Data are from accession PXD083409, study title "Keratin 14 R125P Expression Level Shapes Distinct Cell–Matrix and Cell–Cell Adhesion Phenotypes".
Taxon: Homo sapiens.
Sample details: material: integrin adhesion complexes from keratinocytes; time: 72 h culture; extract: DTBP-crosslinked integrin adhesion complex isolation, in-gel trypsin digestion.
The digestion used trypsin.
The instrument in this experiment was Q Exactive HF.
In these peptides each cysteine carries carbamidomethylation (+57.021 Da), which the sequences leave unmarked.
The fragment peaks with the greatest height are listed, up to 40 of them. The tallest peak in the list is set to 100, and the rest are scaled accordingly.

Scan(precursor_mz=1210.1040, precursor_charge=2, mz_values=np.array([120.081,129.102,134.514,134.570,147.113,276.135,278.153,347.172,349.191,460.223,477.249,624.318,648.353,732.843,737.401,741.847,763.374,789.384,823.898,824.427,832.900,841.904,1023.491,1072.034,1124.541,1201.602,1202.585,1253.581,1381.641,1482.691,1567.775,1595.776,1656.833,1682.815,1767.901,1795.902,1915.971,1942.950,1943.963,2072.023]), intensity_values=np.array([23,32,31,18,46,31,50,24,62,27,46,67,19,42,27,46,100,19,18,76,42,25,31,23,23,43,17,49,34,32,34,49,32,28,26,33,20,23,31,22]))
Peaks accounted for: 120.081 -> imm. F, 129.102 -> y1-H2O+, 147.113 -> y1+, 276.135 -> int. FQ, 278.153 -> y2+, 347.172 -> int. FQA, 349.191 -> y3+, 460.223 -> y4-NH3+, 477.249 -> y4+, 624.318 -> y5+, 648.353 -> b6+, 732.843 -> b13-H2O++, 737.401 -> y6+, 741.847 -> b13++, 763.374 -> b7+, 789.384 -> b14-H2O++, 824.427 -> y7+, 832.900 -> b15-H2O++, 841.904 -> b15++, 1023.491 -> b9+, 1124.541 -> b10+, 1253.581 -> b11+, 1381.641 -> b12+, 1482.691 -> b13+, 1567.775 -> a14+, 1595.776 -> b14+, 1656.833 -> y14+, 1682.815 -> b15+, 1767.901 -> a16+, 1795.902 -> b16+, 1942.950 -> b17+, 1943.963 -> b17+ 13C
Putative peptide: AVTGYRDPYTEQTISLFQAMK
Match confidence: firm
Next best: none close
Modifications: none
Formula: C108H167N27O34S
Precursor error: +1.9 ppm
Matched intensity: 86%
Backbone bonds with an ion: 14 of 20
Source protein: Plectin (PLEC, Q15149)
Location: 3904-3924
Stretches of unproven order: A1-R6, P8-Y9